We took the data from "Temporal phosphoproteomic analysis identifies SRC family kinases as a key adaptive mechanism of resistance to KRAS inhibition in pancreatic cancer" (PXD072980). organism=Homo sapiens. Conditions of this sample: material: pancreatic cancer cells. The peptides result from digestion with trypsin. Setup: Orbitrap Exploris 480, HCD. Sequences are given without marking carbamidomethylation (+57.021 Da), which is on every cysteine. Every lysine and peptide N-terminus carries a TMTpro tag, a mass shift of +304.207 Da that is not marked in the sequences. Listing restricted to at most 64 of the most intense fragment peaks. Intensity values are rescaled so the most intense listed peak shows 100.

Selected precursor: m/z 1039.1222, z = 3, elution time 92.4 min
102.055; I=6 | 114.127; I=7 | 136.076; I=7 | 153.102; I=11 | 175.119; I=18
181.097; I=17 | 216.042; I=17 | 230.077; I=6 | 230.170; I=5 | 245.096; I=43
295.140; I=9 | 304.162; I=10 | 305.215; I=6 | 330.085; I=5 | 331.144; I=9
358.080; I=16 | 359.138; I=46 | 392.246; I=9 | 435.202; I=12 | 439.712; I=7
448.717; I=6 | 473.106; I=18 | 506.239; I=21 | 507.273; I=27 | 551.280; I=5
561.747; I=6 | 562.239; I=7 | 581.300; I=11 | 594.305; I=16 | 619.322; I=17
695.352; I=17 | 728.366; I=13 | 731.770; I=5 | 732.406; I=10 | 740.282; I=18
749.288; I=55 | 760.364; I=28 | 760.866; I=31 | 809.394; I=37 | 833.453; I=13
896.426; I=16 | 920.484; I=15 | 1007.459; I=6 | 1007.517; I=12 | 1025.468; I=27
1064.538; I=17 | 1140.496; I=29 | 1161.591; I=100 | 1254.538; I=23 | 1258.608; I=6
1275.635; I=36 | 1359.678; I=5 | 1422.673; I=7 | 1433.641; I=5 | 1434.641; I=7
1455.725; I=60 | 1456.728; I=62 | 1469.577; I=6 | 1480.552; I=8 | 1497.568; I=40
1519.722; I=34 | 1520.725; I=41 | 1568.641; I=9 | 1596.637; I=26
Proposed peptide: SDSTNSEDNY[Phospho]VPM[Oxidation]NPGSSTLLAMER, confident, 99%
Modifications: phosphorylation on Y10 and oxidation on M13; Theoretical neutral mass: 3114.3484 Da; Precursor error: -1.2 ppm; Intensity explained: 85%; Backbone bonds with an ion: 24 of 24; Source protein: GRB2-associated-binding protein 2 (GAB2, Q9UQC2); Residues: 443-467; Protein's organism: Homo sapiens; Stretches of unproven order: none
Explained peaks: imm. E at 102.055; imm. Y at 136.076; y1+ at 175.119; imm. Y(ph) at 216.042; DN internal at 230.077; PM[Oxidation] internal at 245.096; y2+ at 304.162; cleaved tag at 305.215; NY[Phospho]-CO internal at 330.085; NY[Phospho] internal at 358.080; PM[Oxidation]N internal at 359.138; b1+ at 392.246; y3+ at 435.202; DNY[Phospho] internal at 473.106; y4+ at 506.239; b2+ at 507.273; y11++ at 581.300; b3+ at 594.305; y5+ at 619.322; b4+ at 695.352; y14-CH4SO++ at 728.366; y6+ at 732.406; y14++ at 760.364; y14++ M+1 at 760.866; b5+ at 809.394; y7+ at 833.453; b6+ at 896.426; y8+ at 920.484; b7-H2O+ at 1007.459; y9+ at 1007.517; b7+ at 1025.468; y10+ at 1064.538; b8+ at 1140.496; y11+ at 1161.591; b9+ at 1254.538; y12-NH3+ at 1258.608; y12+ at 1275.635; y13+ at 1422.673; y14-CH4SO+ at 1455.725; y14-CH4SO+ M+1 at 1456.728; a10+ at 1469.577; b10-NH3+ at 1480.552; b10+ at 1497.568; y14+ at 1519.722; y14+ M+1 at 1520.725; a11+ at 1568.641; b11+ at 1596.637